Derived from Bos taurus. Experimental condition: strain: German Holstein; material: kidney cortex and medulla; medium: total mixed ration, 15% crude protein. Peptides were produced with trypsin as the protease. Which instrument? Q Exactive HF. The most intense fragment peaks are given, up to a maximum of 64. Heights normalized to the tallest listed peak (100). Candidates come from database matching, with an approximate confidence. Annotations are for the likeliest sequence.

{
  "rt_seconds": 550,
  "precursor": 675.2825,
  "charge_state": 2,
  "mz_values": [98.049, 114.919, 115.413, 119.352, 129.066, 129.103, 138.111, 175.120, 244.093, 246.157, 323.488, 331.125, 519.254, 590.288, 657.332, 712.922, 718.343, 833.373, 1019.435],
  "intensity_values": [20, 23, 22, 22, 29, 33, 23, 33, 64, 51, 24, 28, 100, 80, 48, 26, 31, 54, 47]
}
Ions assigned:
175.120	y1 +R
246.157	y2 +A
519.254	y5 +GSE
590.288	y6 +A
718.343	y7 +Q
833.373	y8 +D
1019.435	y10 +GE
129.066	b2 +AG
244.093	b3 +D
331.125	b4 +S
Peptide call: AGDSGEDQAGSEAR
Match probability: 99%
Molecular formula: C50H80N18O26 | Intensity explained: 68% | Backbone bonds with an ion: 9 of 13 | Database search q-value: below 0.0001 | Species: Bos taurus | Measured neutral mass: 1348.550 Da | Residues whose order the peaks leave open: A1-G2, G5-E6, G10-E12